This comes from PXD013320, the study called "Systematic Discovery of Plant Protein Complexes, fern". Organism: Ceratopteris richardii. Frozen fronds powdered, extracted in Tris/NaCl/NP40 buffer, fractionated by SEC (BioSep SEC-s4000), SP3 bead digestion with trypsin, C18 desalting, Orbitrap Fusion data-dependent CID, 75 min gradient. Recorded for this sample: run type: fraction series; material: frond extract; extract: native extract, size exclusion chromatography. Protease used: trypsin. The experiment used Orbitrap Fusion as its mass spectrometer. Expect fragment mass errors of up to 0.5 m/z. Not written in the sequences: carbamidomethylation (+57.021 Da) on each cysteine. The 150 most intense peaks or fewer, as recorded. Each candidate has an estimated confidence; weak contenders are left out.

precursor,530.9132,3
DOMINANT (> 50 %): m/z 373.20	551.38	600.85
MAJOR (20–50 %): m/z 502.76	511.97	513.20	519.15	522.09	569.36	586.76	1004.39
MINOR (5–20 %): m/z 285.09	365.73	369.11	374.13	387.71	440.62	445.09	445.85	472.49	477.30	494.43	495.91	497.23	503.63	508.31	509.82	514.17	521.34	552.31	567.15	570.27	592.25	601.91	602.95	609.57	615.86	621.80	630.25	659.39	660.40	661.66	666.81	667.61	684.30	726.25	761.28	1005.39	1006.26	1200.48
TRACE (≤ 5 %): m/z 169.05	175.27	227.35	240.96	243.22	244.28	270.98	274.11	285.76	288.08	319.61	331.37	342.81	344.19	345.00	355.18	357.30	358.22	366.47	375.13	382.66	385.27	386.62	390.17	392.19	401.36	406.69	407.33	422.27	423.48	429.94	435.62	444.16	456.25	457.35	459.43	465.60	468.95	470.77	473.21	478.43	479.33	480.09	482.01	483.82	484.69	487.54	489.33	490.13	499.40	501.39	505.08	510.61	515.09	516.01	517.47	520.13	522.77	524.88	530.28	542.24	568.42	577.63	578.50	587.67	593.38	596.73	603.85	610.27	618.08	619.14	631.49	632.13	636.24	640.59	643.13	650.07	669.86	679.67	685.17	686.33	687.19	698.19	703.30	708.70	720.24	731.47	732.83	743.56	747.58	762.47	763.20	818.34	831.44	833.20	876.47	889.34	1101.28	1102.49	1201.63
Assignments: 373.20 -> y3 | 569.36 -> y5 | 285.09 -> y5++ | 684.30 -> y6 | 602.95 -> y10++ | 666.81 -> y11++ | 511.97 -> b8++ | 761.28 -> b6-H2O | 1004.39 -> b8-H2O | 502.76 -> b8-H2O++ | 600.85 -> b10-H2O++ | 445.09 -> y11+++ or b7-H2O++ | 472.49 -> y8++ or y4 | 551.38 -> b9-H2O++ or y5-H2O | 374.13 -> y3 isotope | 570.27 -> y5 isotope | 685.17 -> y6 isotope | 762.47 -> b6-H2O isotope | 1005.39 -> b8-H2O isotope
Call: EEQM[+15.9949]NMKDPVPTR (fairly high); else EEQMNM[+15.9949]KDPVPTR (very low)
Chemical formula: C64H107N19O24S2; Intensity explained: 44%; Protein's organism: Ceratopteris richardii; Stretches of unproven order: M4-K7, P9-V10, P11-R13